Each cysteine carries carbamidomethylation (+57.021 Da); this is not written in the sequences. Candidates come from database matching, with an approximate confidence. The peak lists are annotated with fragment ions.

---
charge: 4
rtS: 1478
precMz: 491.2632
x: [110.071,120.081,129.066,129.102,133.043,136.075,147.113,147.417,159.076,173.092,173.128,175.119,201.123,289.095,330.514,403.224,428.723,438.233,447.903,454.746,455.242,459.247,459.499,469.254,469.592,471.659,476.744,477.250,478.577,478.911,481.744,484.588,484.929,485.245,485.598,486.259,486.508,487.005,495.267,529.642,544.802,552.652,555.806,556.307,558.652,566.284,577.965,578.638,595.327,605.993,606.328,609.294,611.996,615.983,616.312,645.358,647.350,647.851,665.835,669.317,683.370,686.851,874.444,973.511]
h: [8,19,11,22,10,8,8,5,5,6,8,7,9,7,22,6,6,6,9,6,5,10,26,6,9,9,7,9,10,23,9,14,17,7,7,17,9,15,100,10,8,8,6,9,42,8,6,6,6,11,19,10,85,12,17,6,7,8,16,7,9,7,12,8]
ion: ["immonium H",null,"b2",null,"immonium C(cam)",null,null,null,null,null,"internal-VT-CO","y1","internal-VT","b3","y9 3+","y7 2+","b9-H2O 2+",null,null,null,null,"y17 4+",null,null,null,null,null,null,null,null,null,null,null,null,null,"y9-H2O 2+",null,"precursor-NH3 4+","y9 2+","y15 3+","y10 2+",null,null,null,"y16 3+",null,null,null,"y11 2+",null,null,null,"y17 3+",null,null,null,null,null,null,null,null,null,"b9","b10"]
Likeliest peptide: GACSGLKVTVPSHTVHGVR
Est. probability: 90%
Modified residues: only the fixed ones; Elemental formula: C83H140N28O25S; Monoisotopic mass: 1961.0265 Da; Cleavages seen: 8 of 18; Measured neutral mass: 1961.024 Da; Order not shown by the fragments: G1-A2, G5-V8, P11-S12, H13-V18

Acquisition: Recorded for this sample: run type: standard. Fragmentation used: HCD. No biological sample was used; the peptides were synthesised.